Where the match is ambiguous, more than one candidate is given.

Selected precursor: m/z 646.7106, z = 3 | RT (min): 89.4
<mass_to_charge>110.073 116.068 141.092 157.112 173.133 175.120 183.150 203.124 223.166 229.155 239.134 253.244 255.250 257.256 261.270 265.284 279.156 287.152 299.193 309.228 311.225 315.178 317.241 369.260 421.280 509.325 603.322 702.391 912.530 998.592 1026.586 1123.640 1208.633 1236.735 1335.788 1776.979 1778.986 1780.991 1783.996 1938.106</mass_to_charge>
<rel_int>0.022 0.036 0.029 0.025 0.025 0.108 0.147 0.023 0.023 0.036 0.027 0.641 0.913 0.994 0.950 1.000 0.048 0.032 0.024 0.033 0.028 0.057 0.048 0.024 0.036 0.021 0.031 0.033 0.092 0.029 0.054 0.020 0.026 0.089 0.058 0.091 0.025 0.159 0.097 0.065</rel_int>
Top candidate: (tmtpro)-K(tmtpro)C(cam)EPIVMTVPR
Conf.: 90%
Modified residues: a TMTpro tag on the N-terminus, a TMTpro tag on K1 and carbamidomethylation on C2 | Elemental formula: C73[13C]14H150N18[15N]4O22S2 | Mass error: +0.6 ppm | Bonds covered: 6 of 10 | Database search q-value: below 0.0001 | Neutral mass: 1937.110 Da
Fragment matches: 175.120 y1 +R; 603.322 y5; 702.391 y6 +V; 912.530 y8 +PI; 369.260 b1++ +(tmtpro)-K(tmtpro); 1026.586 b3 +C(cam)E; 1123.640 b4 +P; 1236.735 b5 +I; 1335.788 b6 +V; 998.592 a3; 1938.106 p

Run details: Species sampled: Cricetulus griseus. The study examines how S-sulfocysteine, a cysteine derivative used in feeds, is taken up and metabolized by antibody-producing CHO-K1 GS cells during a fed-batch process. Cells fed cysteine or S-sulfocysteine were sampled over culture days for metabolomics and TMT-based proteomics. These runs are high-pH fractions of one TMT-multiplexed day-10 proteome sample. Conditions of this sample: run type: fraction series; strain: CHO-K1 GS; material: cells; extract: tryptic peptides, high pH reversed-phase fraction; fraction: fraction 4. Digested with trypsin. The instrument used was timsTOF Pro.